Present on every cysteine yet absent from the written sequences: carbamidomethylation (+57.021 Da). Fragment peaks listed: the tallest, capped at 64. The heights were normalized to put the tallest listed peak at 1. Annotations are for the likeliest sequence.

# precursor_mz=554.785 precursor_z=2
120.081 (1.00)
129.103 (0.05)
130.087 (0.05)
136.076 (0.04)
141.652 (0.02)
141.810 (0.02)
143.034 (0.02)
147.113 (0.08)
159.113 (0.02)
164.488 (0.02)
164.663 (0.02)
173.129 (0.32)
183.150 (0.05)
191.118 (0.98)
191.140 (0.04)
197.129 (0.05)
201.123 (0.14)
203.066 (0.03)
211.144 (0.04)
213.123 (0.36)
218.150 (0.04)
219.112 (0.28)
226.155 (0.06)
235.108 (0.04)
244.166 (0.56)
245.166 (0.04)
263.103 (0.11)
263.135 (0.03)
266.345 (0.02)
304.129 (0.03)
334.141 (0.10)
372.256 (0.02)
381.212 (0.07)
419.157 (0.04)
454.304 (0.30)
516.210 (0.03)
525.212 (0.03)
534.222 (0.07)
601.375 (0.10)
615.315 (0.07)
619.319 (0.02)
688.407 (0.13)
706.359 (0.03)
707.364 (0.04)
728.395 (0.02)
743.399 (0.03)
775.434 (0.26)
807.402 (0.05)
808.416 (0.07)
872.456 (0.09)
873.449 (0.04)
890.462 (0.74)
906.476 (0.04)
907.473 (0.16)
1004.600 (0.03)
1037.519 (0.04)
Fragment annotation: 120.081 = immonium F | 129.103 = y1-H2O | 130.087 = y1-NH3 | 147.113 = y1 | 183.150 = int(PL-CO) | 191.118 = a2 | 203.066 = int(DS) | 211.144 = int(PL) | 219.112 = b2 | 226.155 = y2-H2O | 235.108 = int(SF) | 244.166 = y2 | 263.103 = int(FD) | 334.141 = b3 | 454.304 = y4 | 601.375 = y5 | 688.407 = y6 | 775.434 = y7 | 872.456 = y8-H2O | 890.462 = y8 | 1037.519 = y9
Peptide call: AFDSSFPLPK, probability 0.99
Modifications: none
Elemental formula: C53H77N11O15
Cleavages seen: 8 of 9
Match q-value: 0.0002
Protein match: Aminopeptidase (AO090023000645, Q2UGZ9)
Residues: 261-270
Residues whose order the peaks leave open: P7-L8

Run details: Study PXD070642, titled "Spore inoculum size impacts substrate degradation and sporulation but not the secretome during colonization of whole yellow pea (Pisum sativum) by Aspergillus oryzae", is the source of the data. The study's record names Lathyrus oleraceus and Aspergillus oryzae RIB40. Digestion enzyme: trypsin. These spectra were measured on Orbitrap Exploris 480.